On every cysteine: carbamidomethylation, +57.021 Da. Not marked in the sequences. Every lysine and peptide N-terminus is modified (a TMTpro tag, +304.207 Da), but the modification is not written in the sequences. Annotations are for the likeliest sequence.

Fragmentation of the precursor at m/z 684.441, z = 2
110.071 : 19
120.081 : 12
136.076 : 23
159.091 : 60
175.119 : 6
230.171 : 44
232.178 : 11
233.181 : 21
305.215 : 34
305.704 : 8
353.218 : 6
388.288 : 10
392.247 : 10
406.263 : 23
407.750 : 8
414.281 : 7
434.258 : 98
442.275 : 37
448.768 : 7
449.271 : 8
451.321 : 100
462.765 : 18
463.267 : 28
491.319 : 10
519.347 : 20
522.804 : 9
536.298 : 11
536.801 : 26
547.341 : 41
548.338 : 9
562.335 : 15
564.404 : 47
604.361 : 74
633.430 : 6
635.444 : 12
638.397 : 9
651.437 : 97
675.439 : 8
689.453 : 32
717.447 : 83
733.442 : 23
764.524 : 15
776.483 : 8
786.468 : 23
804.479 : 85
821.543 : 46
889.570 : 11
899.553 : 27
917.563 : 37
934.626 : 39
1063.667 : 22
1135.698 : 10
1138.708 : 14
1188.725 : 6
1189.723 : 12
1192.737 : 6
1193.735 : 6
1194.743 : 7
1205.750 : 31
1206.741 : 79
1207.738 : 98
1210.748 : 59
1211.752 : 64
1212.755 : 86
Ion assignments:
305.22: whole tag
406.26: a1
434.26: b1
451.32: y1
519.35: a2
547.34: b2
564.40: y2
604.36: b3
633.43: y3-H2O
651.44: y3
675.44: parent-H2O^2
689.45: a4
717.45: b4
764.52: y4
776.48: a5
786.47: b5-H2O
804.48: b5
821.54: y5
889.57: a6
899.55: b6-H2O
917.56: b6
934.63: y6
Possible identities: {"ELGISIK": 0.80, "ELGISLK": 0.20}
Mass alone cannot separate the I and L versions.
Precursor neutral mass: 1366.867 Da

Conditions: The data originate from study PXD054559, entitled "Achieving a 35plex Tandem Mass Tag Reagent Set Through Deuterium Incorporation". Species of origin: Homo sapiens. Conditions of this sample: material: cells. Peptides were generated by digestion with trypsin. Fragmentation was done with HCD.